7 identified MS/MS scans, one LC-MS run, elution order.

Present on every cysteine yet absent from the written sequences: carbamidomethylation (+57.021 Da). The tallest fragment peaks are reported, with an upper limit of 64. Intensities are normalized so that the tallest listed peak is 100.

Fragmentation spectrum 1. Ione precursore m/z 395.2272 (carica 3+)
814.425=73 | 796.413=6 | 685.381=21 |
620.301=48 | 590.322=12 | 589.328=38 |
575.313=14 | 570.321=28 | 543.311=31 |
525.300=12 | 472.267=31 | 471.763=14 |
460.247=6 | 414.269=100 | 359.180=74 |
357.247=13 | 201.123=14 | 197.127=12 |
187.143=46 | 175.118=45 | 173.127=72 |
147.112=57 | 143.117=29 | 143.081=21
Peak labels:
- 143.081: b2
- 147.112: y1
- 357.247: y3
- 414.269: y4
- 471.763: y9++
- 525.300: y5-H2O
- 543.311: y5
- 570.321: b6
- 685.381: y7
- 796.413: y8-H2O
- 814.425: y8
Possible identities: {"AAVKEAAEGPLK": "confident"}
Molecular formula: C52H90N14O17; Mass error: -0.9 ppm; Bonds covered: 9 of 11

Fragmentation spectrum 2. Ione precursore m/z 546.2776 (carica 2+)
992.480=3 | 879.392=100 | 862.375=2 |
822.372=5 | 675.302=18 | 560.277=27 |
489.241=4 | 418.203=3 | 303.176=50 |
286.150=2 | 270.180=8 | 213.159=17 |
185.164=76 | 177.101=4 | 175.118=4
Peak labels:
- 175.118: y1
- 185.164: a2
- 213.159: b2
- 270.180: b3
- 286.150: y2-NH3
- 303.176: y2
- 418.203: y3
- 489.241: y4
- 560.277: y5
- 675.302: y6
- 822.372: y7
- 879.392: y8
- 992.480: y9
Possible identities: {"VIGFDAADQR": "confident"}
Molecular formula: C47H74N14O16; Mass error: -0.1 ppm; Bonds covered: 9 of 9

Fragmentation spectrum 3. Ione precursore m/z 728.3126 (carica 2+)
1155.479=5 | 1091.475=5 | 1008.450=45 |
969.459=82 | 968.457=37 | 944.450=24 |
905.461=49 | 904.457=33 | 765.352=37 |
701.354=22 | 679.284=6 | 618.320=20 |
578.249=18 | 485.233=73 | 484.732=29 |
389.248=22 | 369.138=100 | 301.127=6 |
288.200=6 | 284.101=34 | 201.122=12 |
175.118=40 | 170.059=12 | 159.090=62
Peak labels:
- 159.090: imm(W)
- 175.118: y1
- 284.101: b2-NH3
- 288.200: y2
- 301.127: b2
- 389.248: y3
- 578.249: y9++
- 618.320: y5
- 701.354: y6-CH4SO
- 765.352: y6
- 944.450: y8-CH4SO
- 1008.450: y8
- 1155.479: y9
Possible identities: {"WNM[Oxidation]GWM[Oxidation]NDTLR": "confident"}
Molecular formula: C62H90N18O19S2; Mass error: +2.4 ppm; Bonds covered: 7 of 10

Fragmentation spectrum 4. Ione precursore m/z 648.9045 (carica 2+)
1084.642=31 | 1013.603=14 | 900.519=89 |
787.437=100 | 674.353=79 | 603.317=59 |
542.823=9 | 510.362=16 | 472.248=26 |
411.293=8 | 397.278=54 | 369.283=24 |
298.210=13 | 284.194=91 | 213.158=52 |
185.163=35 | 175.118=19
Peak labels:
- 175.118: y1
- 185.163: a2
- 213.158: b2
- 284.194: b3
- 298.210: internal LAI
- 369.283: a4
- 397.278: b4
- 411.293: internal LAII
- 472.248: y4-NH3
- 510.362: b5
- 542.823: y11++
- 603.317: y6
- 674.353: y7
- 787.437: y8
- 900.519: y9
- 1013.603: y10
- 1084.642: y11
Possible identities: {"VLAIILAGGEGKR": "confident"}
Molecular formula: C58H105N17O16; Mass error: +1.5 ppm; Bonds covered: 7 of 12

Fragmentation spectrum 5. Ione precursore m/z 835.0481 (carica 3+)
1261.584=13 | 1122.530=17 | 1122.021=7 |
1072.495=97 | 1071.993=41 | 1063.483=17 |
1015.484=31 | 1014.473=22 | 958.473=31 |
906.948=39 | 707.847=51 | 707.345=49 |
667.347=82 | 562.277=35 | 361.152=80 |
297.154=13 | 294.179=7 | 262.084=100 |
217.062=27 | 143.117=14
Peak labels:
- 262.084: b2
- 294.179: y2
- 297.154: b3-CH4SO
- 361.152: b3
- 562.277: y4
- 1014.473: y17++
- 1063.483: y18-NH3++
- 1071.993: y18++
- 1072.495: y18++ 13C
Possible identities: {"M[Oxidation]NVDTDTQYAFTRPVADHMFK": "fairly confident"}
Molecular formula: C109H163N29O35S2; Mass error: -3.3 ppm; Bonds covered: 5 of 20

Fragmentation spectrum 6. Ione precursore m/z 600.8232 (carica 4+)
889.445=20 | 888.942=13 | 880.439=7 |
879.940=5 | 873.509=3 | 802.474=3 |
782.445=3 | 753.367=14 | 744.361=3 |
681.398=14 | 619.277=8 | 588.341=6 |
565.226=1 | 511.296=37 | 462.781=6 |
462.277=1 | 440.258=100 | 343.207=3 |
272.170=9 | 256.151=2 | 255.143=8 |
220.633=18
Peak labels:
- 220.633: y4++
- 255.143: y2-NH3
- 256.151: y5++
- 272.170: y2
- 343.207: y3
- 440.258: y4
- 511.296: y5
- 619.277: b5
- 681.398: y7
- 744.361: b13-H2O++
- 753.367: b13++
- 782.445: y8
- 879.940: b16-H2O++
- 880.439: b16-NH3++
- 888.942: b16++
- 889.445: b16++ 13C
Possible identities: {"EFARDNKPLGTFELTGIAPAPR": "fairly confident"}
Molecular formula: C108H170N30O32; Mass error: +1.6 ppm; Bonds covered: 9 of 21

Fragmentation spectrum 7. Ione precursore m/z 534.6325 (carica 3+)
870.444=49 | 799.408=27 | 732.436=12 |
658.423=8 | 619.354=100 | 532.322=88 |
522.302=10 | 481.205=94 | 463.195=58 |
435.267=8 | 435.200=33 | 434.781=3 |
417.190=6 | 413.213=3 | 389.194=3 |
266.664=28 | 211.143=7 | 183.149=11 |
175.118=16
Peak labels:
- 175.118: y1
- 183.149: internal PL-CO
- 211.143: internal PL
- 266.664: y4++
- 435.267: y3
- 522.302: b5
- 532.322: y4
- 619.354: y5
- 732.436: y6
- 799.408: b7
- 870.444: b8
Possible identities: {"ATVHLYNALSPLFR": "confident"}
Molecular formula: C75H116N20O19; Mass error: +1.9 ppm; Bonds covered: 7 of 13

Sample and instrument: Proteolysis: trypsin. Mass spectrometer used: Q Exactive.